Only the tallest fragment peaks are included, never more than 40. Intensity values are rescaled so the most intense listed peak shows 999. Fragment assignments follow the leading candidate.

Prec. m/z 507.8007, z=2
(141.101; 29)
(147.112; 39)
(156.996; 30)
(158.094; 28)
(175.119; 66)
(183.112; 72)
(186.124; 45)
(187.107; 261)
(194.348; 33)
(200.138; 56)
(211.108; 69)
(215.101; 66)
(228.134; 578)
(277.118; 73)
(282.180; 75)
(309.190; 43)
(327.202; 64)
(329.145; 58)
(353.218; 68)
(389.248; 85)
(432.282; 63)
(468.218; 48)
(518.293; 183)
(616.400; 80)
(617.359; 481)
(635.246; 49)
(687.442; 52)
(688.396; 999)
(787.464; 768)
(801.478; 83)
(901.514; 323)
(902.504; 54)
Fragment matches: 175.119 y1 +R; 389.248 y3 +TL; 518.293 y4 +E; 617.359 y5 +V; 688.396 y6 +A; 787.464 y7 +V; 901.514 y8 +N; 228.134 b2 +IN; 327.202 b3 +V; 158.094 y1-NH3; 211.108 b2-NH3; 200.138 a2
Potential peptides: {"INVAVETLR": "confident"}
PTMs: none
Molecular formula: C44H79N13O14
Calculated monoisotopic mass: 1013.5869 Da
Error: -0.1 ppm
Bond coverage: 7 of 8
Protein match: Serine/threonine-protein kinase/endoribonuclease IRE1 (ERN1, O75460)
Observed mass: 1013.587 Da
Peptide ends: one end was not made by the enzyme
Order taken from the database: T7-L8

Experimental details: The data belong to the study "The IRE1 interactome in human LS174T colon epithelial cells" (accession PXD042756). Sample source (organism): Homo sapiens. Conditions of this sample: strain: LS174T; material: colon epithelial cell line. The enzyme used for digestion was trypsin. The instrument was Q Exactive. Where isotope peaks gave a fragment's charge, it was converted to its singly charged m/z.